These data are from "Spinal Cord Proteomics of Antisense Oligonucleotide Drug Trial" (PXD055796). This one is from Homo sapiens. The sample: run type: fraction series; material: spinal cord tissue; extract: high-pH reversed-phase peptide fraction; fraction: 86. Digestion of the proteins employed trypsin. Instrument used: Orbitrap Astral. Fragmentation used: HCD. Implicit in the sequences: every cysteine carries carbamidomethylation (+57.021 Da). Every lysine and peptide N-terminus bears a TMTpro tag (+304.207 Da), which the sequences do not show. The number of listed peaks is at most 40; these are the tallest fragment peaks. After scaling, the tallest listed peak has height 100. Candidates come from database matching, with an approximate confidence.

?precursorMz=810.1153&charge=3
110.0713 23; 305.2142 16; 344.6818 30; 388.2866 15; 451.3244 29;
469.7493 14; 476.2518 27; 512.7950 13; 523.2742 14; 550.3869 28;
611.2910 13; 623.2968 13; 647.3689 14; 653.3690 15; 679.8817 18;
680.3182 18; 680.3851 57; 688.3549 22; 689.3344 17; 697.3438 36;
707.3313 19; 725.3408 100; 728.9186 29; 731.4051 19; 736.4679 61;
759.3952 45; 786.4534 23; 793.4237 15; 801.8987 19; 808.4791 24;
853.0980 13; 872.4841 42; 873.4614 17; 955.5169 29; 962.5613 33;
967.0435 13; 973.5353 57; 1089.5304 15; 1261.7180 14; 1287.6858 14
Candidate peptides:
- DGPNALTPPPTTPEWVK	0.99
Calculated monoisotopic mass: 2427.3295 Da | Error: -2.2 ppm | Bonds covered: 10 of 16 | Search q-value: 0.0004 | Neutral mass: 2427.324 Da | Stretches of unproven order: D1-N4, P10-T12, P13-E14
Assignments: 736.4679 y3 | 973.5353 b7 | 759.3952 b5 | 872.4841 b6 | 962.5613 y5 | 451.3244 y1 | 955.5169 b7-H2O | 550.3869 y2 | 688.3549 b4 | 731.4051 a5 | 679.8817 y9^2 | 305.2142 tag ion | 1261.7180 y8